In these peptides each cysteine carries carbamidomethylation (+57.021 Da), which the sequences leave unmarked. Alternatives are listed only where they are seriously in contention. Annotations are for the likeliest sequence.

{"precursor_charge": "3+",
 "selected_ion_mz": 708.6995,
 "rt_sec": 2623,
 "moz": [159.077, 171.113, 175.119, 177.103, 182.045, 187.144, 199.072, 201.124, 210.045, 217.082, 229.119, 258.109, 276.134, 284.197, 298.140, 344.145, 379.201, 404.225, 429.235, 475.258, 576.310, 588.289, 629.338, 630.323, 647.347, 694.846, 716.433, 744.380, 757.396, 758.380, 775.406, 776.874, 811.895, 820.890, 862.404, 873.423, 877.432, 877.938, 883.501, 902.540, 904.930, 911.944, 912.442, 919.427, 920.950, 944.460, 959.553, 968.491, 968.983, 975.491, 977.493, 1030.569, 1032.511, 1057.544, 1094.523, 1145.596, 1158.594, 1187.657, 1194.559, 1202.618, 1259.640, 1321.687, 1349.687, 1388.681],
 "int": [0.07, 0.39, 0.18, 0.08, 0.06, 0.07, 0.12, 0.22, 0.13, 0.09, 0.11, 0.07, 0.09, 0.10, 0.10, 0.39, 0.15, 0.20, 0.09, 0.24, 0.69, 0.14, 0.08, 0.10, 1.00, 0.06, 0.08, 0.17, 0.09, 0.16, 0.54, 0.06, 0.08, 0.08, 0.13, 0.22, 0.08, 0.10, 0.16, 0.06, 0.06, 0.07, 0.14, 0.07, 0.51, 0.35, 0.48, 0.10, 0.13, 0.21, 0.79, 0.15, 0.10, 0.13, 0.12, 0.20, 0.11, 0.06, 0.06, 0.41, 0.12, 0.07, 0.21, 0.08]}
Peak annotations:
b2 171.11
y1 175.12
IS internal 201.12
QF internal 276.13
b3 284.20
y7-H2O++ 379.20
y3 404.23
y4 475.26
y5 576.31
y6-H2O 629.34
y6-NH3 630.32
y6 647.35
y7-H2O 757.40
y7-NH3 758.38
y7 775.41
y14-H2O++ 811.90
y14++ 820.89
y15++ 877.43
y15++ 13C 877.94
b8 883.50
y16-H2O++ 911.94
y16-NH3++ 912.44
y16++ 920.95
y17-H2O++ 968.49
y17-NH3++ 968.98
b18++ 975.49
y17++ 977.49
b9 1030.57
y10 1094.52
b10 1145.60
b11 1202.62
a12 1321.69
b12 1349.69
Likeliest peptide: AVISLRDQFN(deam)GFQATATQR
Reliability: 99%
Theoretical neutral mass: 2123.0760 Da
Mass error: +0.3 ppm
Matched intensity: 67%
Bonds covered: 14 of 18
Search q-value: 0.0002
Measured neutral mass: 2123.077 Da
Order taken from the database: A1-V2, R6-Q8, T17-Q18

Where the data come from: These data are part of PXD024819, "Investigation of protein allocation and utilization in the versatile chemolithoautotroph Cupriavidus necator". Species: Cupriavidus necator H16. The sample: strain: H16 (DSM 428); genome: GCA_000009285.2; material: whole cells; setting: chemostat steady state; medium: minimal medium, ammonium limitation (fructose carbon source); dilution rate: 0.25 per hour. Digestion was done with trypsin. Instrument: Q Exactive HF, HCD.